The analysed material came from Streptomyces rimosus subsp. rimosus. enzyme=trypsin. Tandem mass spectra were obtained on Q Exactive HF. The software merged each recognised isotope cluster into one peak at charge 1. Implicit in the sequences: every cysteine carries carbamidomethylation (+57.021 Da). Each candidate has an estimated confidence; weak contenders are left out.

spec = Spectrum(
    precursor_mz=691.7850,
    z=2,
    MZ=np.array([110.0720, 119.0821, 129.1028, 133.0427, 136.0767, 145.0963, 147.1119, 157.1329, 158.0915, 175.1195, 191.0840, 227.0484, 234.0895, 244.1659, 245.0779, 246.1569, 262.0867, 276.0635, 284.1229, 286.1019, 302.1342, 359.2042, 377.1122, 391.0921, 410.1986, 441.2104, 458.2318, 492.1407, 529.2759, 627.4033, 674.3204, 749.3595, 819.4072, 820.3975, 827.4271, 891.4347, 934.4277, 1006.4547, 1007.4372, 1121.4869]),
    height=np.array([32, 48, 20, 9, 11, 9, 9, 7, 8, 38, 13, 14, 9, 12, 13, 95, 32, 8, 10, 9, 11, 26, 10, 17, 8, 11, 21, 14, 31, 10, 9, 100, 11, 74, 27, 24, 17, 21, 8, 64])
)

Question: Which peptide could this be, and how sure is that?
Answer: TCDDAAGYAPDAR
How sure: 99%

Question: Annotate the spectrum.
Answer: 175.12 = y1, 246.16 = y2, 529.28 = y5, 749.36 = y7, 820.40 = y8, 891.43 = y9, 1006.45 = y10, 1121.49 = y11, 262.09 = b2, 377.11 = b3, 492.14 = b4, 158.09 = y1-NH3, 441.21 = y4-NH3, 234.09 = a2, 276.06 = internal CD, 284.12 = internal APD, 391.09 = internal CDD, 133.04 = imm(C(cam)), 136.08 = imm(Y)

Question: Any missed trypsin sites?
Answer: Missed cleavages: none.

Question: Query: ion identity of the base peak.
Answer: m/z 749.3595 represents y7, namely the last 7 residues (GYAPDAR), charge 1+.

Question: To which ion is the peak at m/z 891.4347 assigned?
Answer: The peak at m/z 891.4347 is the ion y9, which here means the last 9 residues (AAGYAPDAR), charge 1+.

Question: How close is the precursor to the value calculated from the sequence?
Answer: theoretical_mz=691.7857; error=-1.0 ppm.